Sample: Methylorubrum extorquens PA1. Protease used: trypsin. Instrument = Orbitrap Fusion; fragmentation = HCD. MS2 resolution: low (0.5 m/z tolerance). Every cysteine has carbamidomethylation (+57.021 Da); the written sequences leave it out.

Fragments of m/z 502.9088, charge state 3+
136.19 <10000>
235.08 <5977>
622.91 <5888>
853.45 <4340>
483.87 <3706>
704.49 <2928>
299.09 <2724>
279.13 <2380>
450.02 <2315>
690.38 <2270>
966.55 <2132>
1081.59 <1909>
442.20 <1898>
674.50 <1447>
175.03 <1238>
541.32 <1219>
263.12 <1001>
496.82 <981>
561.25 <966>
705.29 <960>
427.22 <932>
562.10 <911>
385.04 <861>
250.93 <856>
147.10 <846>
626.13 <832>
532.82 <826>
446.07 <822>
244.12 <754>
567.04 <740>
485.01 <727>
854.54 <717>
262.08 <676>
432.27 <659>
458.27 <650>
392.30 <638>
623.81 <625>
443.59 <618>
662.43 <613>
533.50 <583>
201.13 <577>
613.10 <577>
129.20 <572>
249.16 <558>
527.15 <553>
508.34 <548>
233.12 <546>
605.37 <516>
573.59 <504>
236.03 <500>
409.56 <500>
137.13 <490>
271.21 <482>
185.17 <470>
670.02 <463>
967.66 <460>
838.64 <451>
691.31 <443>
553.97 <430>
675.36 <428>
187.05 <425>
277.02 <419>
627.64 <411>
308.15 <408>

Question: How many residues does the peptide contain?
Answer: It contains 11 residues.

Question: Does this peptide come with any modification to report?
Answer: No, none to report.

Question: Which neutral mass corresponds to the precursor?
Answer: 1505.705 Da, found by subtracting 1.00728 from the m/z and multiplying the difference by 3.

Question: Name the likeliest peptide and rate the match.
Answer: VYYDLYEEREK
Estimated probability: 0.99
Lower-ranked matches: none in contention

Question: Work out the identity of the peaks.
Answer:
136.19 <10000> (immonium Y)
235.08 <5977> (a2+)
622.91 <5888> (y9++)
853.45 <4340> (y6+)
483.87 <3706> (y7++)
704.49 <2928> (y10++)
299.09 <2724> (unknown)
279.13 <2380> (unknown)
450.02 <2315> (unknown)
690.38 <2270> (y5+)
966.55 <2132> (y7+)
1081.59 <1909> (y8+)
442.20 <1898> (unknown)
674.50 <1447> (unknown)
175.03 <1238> (unknown)
541.32 <1219> (b4+ or y8++)
263.12 <1001> (b2+)
496.82 <981> (unknown)
561.25 <966> (y4+)
705.29 <960> (unknown)
427.22 <932> (y6++)
562.10 <911> (unknown)
385.04 <861> (unknown)
250.93 <856> (unknown)
147.10 <846> (y1+)
626.13 <832> (unknown)
532.82 <826> (unknown)
446.07 <822> (unknown)
244.12 <754> (unknown)
567.04 <740> (unknown)
485.01 <727> (unknown)
854.54 <717> (y6+ isotope)
262.08 <676> (unknown)
432.27 <659> (y3+)
458.27 <650> (unknown)
392.30 <638> (unknown)
623.81 <625> (unknown)
443.59 <618> (unknown)
662.43 <613> (unknown)
533.50 <583> (unknown)
201.13 <577> (unknown)
613.10 <577> (unknown)
129.20 <572> (y1-H2O+)
249.16 <558> (unknown)
527.15 <553> (unknown)
508.34 <548> (unknown)
233.12 <546> (unknown)
605.37 <516> (unknown)
573.59 <504> (unknown)
236.03 <500> (unknown)
409.56 <500> (unknown)
137.13 <490> (unknown)
271.21 <482> (unknown)
185.17 <470> (unknown)
670.02 <463> (unknown)
967.66 <460> (y7+ isotope)
838.64 <451> (unknown)
691.31 <443> (y5+ isotope)
553.97 <430> (unknown)
675.36 <428> (unknown)
187.05 <425> (unknown)
277.02 <419> (unknown)
627.64 <411> (unknown)
308.15 <408> (unknown)

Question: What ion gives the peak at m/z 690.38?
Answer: The peak at m/z 690.38 is the ion y5+, which here means the last 5 residues (EEREK), charge 1+.